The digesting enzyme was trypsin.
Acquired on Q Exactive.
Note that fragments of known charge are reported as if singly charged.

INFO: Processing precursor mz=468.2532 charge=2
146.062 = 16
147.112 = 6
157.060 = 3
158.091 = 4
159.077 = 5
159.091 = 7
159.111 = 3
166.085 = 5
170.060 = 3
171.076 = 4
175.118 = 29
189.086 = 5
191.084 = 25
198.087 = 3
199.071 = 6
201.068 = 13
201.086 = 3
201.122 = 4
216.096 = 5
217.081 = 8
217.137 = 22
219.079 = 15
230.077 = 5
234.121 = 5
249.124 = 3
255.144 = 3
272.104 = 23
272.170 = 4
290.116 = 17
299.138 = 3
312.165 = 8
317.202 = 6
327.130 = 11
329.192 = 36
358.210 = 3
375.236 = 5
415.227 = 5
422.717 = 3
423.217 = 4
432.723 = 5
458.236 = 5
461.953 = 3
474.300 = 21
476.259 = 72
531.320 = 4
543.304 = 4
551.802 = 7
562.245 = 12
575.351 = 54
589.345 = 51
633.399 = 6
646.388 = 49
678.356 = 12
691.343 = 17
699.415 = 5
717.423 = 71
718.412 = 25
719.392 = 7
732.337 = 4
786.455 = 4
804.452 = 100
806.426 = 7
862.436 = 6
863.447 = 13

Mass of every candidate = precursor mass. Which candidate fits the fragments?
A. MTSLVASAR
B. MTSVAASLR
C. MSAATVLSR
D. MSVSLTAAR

The answer is C, MSAATVLSR. Matching b and y ions: 2 for A, 3 for B, 9 for C and 5 for D.

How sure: very high, 99%
Identified fragments:
158.091  y_1-NH3
159.077  int SA
175.118  y_1
191.084  a_2
201.068  b_2-H2O
201.122  int TV
219.079  b_2
272.104  b_3-H2O
290.116  b_3
358.210  y_3-NH3
375.236  y_3
474.300  y_4
575.351  y_5
646.388  y_6
699.415  y_7-H2O
717.423  y_7
786.455  y_8-H2O
804.452  y_8